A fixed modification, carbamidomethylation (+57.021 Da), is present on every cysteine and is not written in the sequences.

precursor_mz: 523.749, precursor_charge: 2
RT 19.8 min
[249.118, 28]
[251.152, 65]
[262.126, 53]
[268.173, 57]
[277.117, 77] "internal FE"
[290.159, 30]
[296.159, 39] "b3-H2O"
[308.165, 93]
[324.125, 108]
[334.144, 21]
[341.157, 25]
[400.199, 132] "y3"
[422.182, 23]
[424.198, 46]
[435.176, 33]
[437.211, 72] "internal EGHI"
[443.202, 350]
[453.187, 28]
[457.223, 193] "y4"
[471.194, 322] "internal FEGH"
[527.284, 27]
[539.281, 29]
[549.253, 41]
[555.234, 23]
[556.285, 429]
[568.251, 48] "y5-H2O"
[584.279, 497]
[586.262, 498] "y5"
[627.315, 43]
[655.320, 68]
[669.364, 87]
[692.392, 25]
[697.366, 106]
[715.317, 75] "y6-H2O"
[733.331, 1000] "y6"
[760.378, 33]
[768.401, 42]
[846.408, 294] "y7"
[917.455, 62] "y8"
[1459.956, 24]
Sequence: EAIFEGHIM
Reliability: 99%
Monoisotopic mass: 1045.4903 Da; Share of listed intensity explained: 54%

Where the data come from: The peptides come from proteins digested with trypsin. The instrument used was timsTOF Pro.